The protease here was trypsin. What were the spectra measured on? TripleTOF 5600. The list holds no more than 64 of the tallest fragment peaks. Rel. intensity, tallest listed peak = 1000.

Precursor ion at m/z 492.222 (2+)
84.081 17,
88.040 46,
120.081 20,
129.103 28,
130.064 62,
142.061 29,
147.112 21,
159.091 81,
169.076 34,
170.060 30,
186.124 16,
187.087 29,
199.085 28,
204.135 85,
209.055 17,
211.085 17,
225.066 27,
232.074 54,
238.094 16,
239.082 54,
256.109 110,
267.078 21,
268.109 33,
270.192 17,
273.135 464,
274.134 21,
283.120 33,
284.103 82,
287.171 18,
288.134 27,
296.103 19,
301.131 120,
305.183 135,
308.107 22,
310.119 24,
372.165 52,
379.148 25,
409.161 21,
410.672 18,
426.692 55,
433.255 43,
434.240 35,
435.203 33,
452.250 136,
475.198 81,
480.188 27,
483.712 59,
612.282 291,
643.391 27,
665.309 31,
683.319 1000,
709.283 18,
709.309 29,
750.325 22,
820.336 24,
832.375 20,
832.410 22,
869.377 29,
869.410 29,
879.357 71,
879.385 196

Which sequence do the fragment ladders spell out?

For precursor m/z 492.222 and charge 2+: neutral mass 982.429 Da.

Starting from water plus a proton (19.018), the y series reads from the C-terminus:
y1 147.112: +128.094 = K
y2 204.135: +57.023 = G
y3 305.183: +101.048 = T
y4 452.250: +147.067 = F
y5 612.282: +160.032 = C(+57.02)
y6 683.319: +71.037 = A
y7 869.410: +186.091 = W
MH+ - last y ion: 114.03 = N

b ions: N-terminus first, starting mass one proton (1.007):
b2 301.131: +300.124 = a gap, perhaps H + Y, or N + W
b3 372.165: +71.034 = A

The spectrum matches NWAC[Carbamidomethyl]FTGK, whose calculated mass is 982.433 Da.

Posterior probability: 0.99
Marked peaks: 683.319 [y6+], 273.135 [a2+], 612.282 [y5+], 452.250 [y4+], 305.183 [y3+], 301.131 [b2+], 204.135 [y2+], 284.103 [b2-NH3+], 159.091 [imm. W], 483.712 [precursor-NH3++], 426.692 [y7-NH3++], 232.074 [internal AC[Carbamidomethyl]], 372.165 [b3+], 434.240 [y4-H2O+], 283.120 [b2-H2O+], 435.203 [y7++], 665.309 [y6-H2O+], 869.410 [y7+], 129.103 [y1-H2O+], 480.188 [internal AC[Carbamidomethyl]FT], 308.107 [internal C[Carbamidomethyl]F], 147.112 [y1+], 120.081 [imm. F], 287.171 [y3-H2O+], 84.081 [imm. K-NH3], 186.124 [y2-H2O+]